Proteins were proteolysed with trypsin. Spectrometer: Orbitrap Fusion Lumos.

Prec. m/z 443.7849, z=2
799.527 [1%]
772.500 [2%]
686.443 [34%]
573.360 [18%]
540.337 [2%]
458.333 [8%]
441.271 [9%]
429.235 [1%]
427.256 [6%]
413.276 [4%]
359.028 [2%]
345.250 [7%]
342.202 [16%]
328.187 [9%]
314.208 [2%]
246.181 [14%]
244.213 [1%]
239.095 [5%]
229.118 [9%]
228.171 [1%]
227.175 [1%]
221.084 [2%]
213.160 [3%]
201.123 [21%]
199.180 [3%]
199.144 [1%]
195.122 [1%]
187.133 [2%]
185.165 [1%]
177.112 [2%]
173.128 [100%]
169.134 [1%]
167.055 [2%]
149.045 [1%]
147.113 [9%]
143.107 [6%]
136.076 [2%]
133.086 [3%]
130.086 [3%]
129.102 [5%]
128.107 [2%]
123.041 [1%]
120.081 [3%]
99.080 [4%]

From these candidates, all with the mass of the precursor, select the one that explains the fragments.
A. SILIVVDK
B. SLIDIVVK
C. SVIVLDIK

Option B, SLIDIVVK. Matched b and y ions per candidate: 6 for A, 10 for B and 2 for C.

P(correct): 99%
Assignments:
129.10 → y1-H2O
130.09 → y1-NH3
147.11 → y1
173.13 → a2
185.17 → int(IV-CO)
199.14 → int(VV)
199.18 → int(LI-CO)
201.12 → b2
213.16 → int(IV)
227.18 → int(LI)
228.17 → y2-H2O
229.12 → int(ID)
246.18 → y2
314.21 → b3
328.19 → int(DIV)
342.20 → int(LID)
345.25 → y3
427.26 → int(DIVV)
429.24 → b4
441.27 → int(IDIV)
458.33 → y4
573.36 → y5
686.44 → y6
799.53 → y7